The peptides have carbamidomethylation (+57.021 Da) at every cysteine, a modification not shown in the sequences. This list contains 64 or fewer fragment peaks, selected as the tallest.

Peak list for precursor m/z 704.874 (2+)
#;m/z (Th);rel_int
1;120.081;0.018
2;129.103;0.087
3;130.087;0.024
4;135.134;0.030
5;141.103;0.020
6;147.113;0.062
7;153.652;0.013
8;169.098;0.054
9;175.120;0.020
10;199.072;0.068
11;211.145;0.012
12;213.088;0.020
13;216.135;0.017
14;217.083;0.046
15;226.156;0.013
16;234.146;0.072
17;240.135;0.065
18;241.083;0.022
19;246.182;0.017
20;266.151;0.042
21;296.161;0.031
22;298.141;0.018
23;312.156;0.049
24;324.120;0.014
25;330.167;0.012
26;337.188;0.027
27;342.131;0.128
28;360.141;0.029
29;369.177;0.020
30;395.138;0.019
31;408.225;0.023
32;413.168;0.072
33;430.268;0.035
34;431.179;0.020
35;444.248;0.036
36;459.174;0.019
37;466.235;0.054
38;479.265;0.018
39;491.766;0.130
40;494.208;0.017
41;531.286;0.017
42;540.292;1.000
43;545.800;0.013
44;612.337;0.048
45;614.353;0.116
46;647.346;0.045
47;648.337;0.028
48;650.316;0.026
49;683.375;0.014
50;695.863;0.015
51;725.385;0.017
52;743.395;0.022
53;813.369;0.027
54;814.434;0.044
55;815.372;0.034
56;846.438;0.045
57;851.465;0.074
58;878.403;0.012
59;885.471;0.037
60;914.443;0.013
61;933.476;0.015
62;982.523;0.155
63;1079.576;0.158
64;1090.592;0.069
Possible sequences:
- ESLPPAAEPSPVSK (prob. 99%)
Modified residues: none; Formula: C62H101N15O22; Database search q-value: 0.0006; From protein: p21-activated protein kinase-interacting protein 1 (PAK1IP1, Q9NWT1); Position in protein: 311-324; Protein's organism: Homo sapiens; Order taken from the database: E1-S2, P9-S10, P11-V12
Fragment ions:
y1 147.113
y2 234.146
y4 430.268
y6 614.353
y7 743.395
y8 814.434
y9 885.471
y10 982.523
y10++ 491.766
y11 1079.576
y11++ 540.292
b2 217.083
b3 330.167
y1-H2O 129.103
y1-NH3 130.087
y2-H2O 216.135
y7-H2O 725.385
y11-H2O++ 531.286
b2-H2O 199.072
b3-H2O 312.156
b7-H2O 648.337
prec-H2O++ 695.863
int PA-CO 141.103
int PA 169.098
int LP 211.145
int PAA 240.135
int PPA 266.151
int AEP 298.141
int PPAA 337.188
int PAAE 369.177
int PPAAE 466.235

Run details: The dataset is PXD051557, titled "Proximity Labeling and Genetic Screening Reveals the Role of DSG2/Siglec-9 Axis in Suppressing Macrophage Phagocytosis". The sample analysed here came from Homo sapiens. Proteins were subjected to digestion with trypsin. Precursors were fragmented using HCD; instrument: Q Exactive.